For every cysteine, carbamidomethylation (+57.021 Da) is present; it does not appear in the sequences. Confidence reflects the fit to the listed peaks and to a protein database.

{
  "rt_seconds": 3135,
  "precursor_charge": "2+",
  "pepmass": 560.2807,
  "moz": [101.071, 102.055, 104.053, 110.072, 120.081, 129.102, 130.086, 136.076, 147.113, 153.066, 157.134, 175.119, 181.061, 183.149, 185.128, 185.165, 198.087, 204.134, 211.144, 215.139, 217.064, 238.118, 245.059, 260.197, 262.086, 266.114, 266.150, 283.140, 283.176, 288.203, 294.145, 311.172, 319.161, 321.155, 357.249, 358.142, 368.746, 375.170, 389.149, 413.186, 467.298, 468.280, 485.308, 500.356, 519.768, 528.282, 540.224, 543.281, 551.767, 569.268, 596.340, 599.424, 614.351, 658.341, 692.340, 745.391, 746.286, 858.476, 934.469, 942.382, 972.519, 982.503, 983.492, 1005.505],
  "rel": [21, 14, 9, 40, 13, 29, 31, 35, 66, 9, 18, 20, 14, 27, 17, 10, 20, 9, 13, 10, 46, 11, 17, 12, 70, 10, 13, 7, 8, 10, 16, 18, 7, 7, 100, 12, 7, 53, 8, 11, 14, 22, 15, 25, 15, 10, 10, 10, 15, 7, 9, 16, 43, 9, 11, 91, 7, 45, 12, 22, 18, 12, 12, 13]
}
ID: M(+15.99)NLMEQPIK (confident, 99%)
Molecular formula: C47H82N12O15S2
Calculated monoisotopic mass: 1118.5464 Da
Explained intensity: 61%
Bonds covered: 8 of 8
Species: Homo sapiens
Ions assigned:
- 101.071: immonium Q
- 102.055: immonium E
- 104.053: immonium M
- 129.102: y1-H2O
- 130.086: y1-NH3
- 147.113: y1
- 183.149: int PI-CO
- 198.087: b2-CH4SO
- 211.144: int PI
- 245.059: b2-NH3
- 260.197: y2
- 262.086: b2
- 311.172: b3-CH4SO
- 357.249: y3
- 358.142: b3-NH3
- 375.170: b3
- 389.149: int MEQ
- 467.298: y4-H2O
- 468.280: y4-NH3
- 485.308: y4
- 528.282: prec-CH4SO^2
- 551.767: prec-NH3^2
- 596.340: y5-H2O
- 614.351: y5
- 745.391: y6
- 746.286: b6-NH3
- 858.476: y7
- 972.519: y8

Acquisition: The sample under study is from Homo sapiens. Conditions of this sample: material: saliva; clinical group: healthy; fraction: 1. Which fragmentation method? HCD.